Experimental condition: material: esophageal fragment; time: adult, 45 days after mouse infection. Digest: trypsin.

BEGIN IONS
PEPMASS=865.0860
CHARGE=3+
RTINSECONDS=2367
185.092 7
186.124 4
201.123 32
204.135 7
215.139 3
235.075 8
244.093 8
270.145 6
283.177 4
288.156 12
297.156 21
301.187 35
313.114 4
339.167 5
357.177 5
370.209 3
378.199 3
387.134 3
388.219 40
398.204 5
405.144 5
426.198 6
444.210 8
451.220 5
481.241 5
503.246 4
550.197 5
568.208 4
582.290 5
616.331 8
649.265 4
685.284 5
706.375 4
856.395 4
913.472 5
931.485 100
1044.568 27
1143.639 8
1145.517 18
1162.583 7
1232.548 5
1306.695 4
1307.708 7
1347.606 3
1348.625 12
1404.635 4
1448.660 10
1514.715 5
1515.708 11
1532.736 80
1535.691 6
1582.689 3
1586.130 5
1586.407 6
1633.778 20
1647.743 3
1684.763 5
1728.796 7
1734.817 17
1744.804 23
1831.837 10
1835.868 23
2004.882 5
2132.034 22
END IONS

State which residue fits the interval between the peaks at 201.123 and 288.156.
Taking the difference yields 87.033, in agreement with serine (S), residue mass 87.032.

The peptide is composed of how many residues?
It has 25 residues.

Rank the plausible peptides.
- SISSSPAQTTTPSGEQRFDLDSPGK - near certain

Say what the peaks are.
y14 = 1532.74, y4 = 388.22, y3 = 301.19, b2 = 201.12, y17 = 1835.87, y20 = 2132.03, internal PAQ = 297.16, y15 = 1633.78, y16 = 1734.82, b3 = 288.16, y14-NH3 = 1515.71, b5-H2O = 444.21, y6 = 616.33, y2 = 204.14, y10 = 1162.58, internal SP = 185.09, b3-H2O = 270.15, b4-H2O = 357.18, internal PAQT = 398.20, y14-H2O = 1514.72, y2-H2O = 186.12, y3-H2O = 283.18, y5 = 503.25, y4-H2O = 370.21

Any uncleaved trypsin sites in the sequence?
1 altogether: after R17.

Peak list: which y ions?
y2, y3, y4, y5, y6, y10, y14, y15, y16, y17 and y20.